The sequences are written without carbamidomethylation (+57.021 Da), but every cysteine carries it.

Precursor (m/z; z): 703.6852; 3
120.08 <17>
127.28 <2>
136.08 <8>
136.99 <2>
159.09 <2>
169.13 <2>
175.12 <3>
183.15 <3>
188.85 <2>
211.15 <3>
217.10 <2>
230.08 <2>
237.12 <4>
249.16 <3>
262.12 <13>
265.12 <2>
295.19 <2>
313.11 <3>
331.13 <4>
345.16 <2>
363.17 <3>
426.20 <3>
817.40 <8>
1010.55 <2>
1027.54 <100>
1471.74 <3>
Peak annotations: y1+ at 175.12, y6+ at 817.40, y8+ at 1027.54, b2+ at 262.12, b3+ at 363.17, b3-H2O+ at 345.16, internal LP-CO at 183.15, internal LP at 211.15, internal ND at 230.08, internal TY-CO at 237.12, internal TY at 265.12, internal NDT-H2O at 313.11, internal NDT at 331.13, immonium F at 120.08, immonium Y at 136.08
Interpretation: FNTYLNDTLPIINHYDR
Reliability: 90%
Modified residues: none
Formula: C96H141N25O29
Calculated mass: 2108.0327 Da
Bond coverage: 5 of 16
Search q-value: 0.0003
Protein: UMP-CMP kinase (LOC113505327, A0A7E5WT56)
Position in protein: 163-179
Taxon: Trichoplusia ni
Measured neutral mass: 2108.034 Da

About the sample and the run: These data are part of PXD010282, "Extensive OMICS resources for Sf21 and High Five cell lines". The study's record names Spodoptera frugiperda and Trichoplusia ni. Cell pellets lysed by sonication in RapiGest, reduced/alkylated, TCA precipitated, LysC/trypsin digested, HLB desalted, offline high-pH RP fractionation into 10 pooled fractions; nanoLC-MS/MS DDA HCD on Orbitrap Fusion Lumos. Sample details: strain: High Five; material: cells; extract: tryptic peptides, high pH reversed-phase prefractionated; method: MaxQuant Andromeda peak list, HCD FTMS. The sample was digested using trypsin. The peak lists were processed by MaxQuant, which moves fragments of known charge to their 1+ m/z.